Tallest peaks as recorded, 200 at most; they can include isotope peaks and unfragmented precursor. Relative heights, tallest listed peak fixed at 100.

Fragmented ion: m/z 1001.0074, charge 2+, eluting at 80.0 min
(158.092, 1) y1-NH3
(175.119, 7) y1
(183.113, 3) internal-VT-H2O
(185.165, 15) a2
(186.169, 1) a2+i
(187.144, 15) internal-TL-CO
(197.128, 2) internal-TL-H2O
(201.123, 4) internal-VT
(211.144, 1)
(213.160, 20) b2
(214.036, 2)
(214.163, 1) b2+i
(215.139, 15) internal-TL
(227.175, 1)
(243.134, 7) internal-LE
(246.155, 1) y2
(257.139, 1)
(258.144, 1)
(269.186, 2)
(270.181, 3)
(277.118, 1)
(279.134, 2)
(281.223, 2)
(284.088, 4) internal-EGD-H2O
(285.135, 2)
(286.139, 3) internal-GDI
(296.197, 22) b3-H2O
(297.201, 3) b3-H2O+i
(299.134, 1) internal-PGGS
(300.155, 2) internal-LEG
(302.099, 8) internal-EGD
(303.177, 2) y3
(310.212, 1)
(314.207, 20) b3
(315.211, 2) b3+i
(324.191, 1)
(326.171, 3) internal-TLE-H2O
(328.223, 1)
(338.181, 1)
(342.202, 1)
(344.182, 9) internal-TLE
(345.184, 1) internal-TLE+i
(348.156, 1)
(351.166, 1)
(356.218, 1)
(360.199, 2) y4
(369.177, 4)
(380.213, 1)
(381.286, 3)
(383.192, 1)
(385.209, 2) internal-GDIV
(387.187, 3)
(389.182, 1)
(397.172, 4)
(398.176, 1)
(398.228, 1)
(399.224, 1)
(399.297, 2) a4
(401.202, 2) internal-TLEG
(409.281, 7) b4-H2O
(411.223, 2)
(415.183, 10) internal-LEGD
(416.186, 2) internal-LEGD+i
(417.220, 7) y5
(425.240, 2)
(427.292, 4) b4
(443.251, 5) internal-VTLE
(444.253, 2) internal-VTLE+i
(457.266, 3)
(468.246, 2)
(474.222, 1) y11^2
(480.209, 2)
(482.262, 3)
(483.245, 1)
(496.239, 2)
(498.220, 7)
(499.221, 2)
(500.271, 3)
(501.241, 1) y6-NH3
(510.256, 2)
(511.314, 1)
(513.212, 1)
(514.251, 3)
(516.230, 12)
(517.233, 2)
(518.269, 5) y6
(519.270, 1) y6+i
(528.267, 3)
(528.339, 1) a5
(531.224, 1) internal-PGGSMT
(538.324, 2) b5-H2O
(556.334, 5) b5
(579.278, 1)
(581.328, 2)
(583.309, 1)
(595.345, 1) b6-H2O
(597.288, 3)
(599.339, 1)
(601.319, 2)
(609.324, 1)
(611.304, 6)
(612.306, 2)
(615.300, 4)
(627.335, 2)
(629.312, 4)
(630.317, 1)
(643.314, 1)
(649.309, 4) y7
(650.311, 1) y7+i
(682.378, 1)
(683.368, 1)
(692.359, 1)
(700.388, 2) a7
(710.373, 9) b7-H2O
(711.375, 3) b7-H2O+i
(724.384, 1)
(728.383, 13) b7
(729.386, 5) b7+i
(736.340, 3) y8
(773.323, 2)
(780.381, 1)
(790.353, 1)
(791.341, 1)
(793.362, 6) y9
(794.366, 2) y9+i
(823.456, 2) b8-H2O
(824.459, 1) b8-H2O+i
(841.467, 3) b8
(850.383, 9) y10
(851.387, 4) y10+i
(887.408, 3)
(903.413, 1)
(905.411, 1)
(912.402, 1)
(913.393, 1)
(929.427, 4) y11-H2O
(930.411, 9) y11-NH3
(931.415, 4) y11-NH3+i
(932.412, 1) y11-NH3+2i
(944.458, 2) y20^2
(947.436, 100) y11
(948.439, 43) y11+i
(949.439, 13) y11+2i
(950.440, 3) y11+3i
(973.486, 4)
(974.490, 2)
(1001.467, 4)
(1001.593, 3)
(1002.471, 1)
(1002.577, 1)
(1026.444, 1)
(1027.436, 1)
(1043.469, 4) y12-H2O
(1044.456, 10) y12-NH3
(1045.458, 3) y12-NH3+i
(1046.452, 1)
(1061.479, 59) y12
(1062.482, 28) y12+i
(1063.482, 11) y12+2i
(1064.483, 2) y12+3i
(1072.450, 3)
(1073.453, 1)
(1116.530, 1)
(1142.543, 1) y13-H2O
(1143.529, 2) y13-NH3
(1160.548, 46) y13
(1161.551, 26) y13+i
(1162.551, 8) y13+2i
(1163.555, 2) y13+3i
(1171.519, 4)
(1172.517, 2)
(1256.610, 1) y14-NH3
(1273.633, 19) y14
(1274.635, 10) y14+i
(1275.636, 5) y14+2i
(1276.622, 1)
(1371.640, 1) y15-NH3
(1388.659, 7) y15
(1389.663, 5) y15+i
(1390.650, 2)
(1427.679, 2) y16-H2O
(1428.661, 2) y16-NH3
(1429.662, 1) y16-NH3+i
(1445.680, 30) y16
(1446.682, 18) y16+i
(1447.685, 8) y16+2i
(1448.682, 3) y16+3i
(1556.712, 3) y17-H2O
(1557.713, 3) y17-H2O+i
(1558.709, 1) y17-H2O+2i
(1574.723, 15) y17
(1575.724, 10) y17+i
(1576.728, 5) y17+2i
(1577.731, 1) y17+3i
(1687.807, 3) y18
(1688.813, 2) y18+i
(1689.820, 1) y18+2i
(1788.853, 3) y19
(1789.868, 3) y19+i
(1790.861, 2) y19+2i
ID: IVTLEGDIVNPGGSMTGGGAR
Assignment confidence: 0.99
Mods: none | Precursor mass error: +0.3 ppm | Bonds covered: 20 of 20 | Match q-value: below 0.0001 | Measured neutral mass: 2000.000 Da

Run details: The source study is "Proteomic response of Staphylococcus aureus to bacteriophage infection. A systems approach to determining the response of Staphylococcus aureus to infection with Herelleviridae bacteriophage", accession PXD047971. Sample from Staphylococcus aureus. The sample: strain: SA191REV (sequence type 239); material: cells; medium: LB. Protease for the digest: trypsin. The instrument used was Q Exactive HF.